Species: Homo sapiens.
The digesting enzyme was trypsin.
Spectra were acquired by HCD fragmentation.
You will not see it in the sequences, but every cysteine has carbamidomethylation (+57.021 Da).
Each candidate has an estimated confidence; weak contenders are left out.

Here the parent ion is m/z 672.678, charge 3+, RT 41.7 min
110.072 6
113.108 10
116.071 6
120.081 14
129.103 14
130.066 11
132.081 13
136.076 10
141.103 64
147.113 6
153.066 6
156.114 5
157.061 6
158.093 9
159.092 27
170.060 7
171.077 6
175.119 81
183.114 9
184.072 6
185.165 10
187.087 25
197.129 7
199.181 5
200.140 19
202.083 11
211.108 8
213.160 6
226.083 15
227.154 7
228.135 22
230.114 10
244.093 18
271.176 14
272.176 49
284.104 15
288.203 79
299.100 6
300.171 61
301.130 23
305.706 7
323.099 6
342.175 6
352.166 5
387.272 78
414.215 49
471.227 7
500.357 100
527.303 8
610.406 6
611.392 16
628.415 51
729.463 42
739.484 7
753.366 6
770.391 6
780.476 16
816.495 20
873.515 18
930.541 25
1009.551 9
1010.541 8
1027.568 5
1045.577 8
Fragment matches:
* 175.119 = y(1)
* 288.203 = y(2)
* 387.272 = y(3)
* 500.357 = y(4)
* 628.415 = y(5)
* 729.463 = y(6)
* 816.495 = y(7)
* 873.515 = y(8)
* 930.541 = y(9)
* 300.171 = b(2)
* 414.215 = b(3)
* 527.303 = b(4)
* 770.391 = b(6)
* 158.093 = y(1)-NH3
* 271.176 = y(2)-NH3
* 611.392 = y(5)-NH3
* 272.176 = a(2)
* 184.072 = internal NS-H2O
* 185.165 = internal LV-CO
* 200.140 = internal NL-CO
* 202.083 = internal NS
* 213.160 = internal LV
* 226.083 = internal NE-H2O
* 228.135 = internal NL
* 230.114 = internal TQ
* 244.093 = internal NE
* 301.130 = internal WN
* 159.092 = W immonium
Best match: IWNLNENSN[Deamidated]GGSTQLVLR
Assignment confidence: 0.90
Next best: IWNLNEN[Deamidated]SNGGSTQLVLR, 0.10
The doubt is over which residue is modified.
Modified residues: deamidation on N9 | Bond coverage: 13 of 17